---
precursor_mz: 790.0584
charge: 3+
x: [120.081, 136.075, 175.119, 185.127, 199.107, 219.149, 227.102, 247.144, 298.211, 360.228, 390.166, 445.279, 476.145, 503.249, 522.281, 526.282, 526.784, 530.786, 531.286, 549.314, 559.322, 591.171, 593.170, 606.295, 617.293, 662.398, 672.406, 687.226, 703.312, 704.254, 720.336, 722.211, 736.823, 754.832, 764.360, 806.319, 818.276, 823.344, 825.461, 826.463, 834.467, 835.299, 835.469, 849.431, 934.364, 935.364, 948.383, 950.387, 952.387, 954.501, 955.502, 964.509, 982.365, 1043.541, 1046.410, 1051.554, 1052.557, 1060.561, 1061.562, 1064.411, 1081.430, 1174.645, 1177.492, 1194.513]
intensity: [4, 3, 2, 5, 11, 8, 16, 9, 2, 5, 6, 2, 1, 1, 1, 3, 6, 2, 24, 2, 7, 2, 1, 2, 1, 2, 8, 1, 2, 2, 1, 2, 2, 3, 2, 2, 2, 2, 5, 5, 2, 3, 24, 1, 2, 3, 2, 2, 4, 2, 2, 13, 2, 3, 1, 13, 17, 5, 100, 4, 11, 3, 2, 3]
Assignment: VFIMDNCEELIPEYLNFIR(+10)
Confidence: 0.99
Mods: a heavy SILAC label on R19
Molecular formula: C102[13C]6H164N20[15N]4O31S2
Mass error: +0.6 ppm
Matched intensity: 75%
Backbone bonds with an ion: 16 of 18
Protein match: Heat shock protein HSP 90-alpha (HSP90AA1, P07900)
Neutral mass: 2367.153 Da
Explained peaks:
mz,ion
1061.562,y8
835.469,y6
531.286,y8^2
227.102,PE internal
964.509,y7
199.107,PE-CO internal
1081.430,b9
247.144,b2
672.406,y5
219.149,a2
559.322,y4
390.166,PEY internal
360.228,b3
185.127,y1
120.081,immonium F
1064.411,b9-NH3
952.387,b8
1174.645,y9
136.075,immonium Y
1194.513,b10
935.364,b8-NH3
445.279,y3
823.344,b7
764.360,PEYLNF internal
1177.492,b10-NH3
298.211,y2
606.295,b5
806.319,b7-NH3
703.312,b6-NH3
720.336,b6
522.281,y8-H2O^2
476.145,NCEE internal
617.293,PEYLN internal
503.249,IPEY internal

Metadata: This one is from Homo sapiens. Mass spectrometer: Orbitrap Fusion.